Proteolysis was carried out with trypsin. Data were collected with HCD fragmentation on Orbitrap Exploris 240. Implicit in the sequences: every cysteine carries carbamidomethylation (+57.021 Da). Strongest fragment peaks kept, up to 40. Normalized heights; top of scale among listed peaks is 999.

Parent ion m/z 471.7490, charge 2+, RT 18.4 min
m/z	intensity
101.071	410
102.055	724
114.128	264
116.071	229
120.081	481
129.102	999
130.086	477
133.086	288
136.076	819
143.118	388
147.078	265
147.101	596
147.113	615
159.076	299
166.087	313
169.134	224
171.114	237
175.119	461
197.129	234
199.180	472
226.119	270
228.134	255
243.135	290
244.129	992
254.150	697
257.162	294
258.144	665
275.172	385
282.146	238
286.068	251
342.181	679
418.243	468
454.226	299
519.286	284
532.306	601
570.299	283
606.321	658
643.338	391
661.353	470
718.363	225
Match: [Gln->pyro-Glu]-QGIESAVQK
Match confidence: confident
Mods: cyclisation to pyroglutamate on the N-terminus | Explained intensity: 40% | Backbone bonds with an ion: 4 of 8 | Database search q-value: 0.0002 | Observed mass: 941.483 Da | Order not shown by the fragments: Q1-I3, S5-V7
Matched peaks: 101.071 Imm-Q; 102.055 Imm-E; 129.102 y1-H2O; 130.086 y1-NH3; 147.113 y1; 254.150 a3; 257.162 y2-H2O; 258.144 y2-NH3; 275.172 y2; 282.146 b3; 532.306 y5; 643.338 y6-H2O; 661.353 y6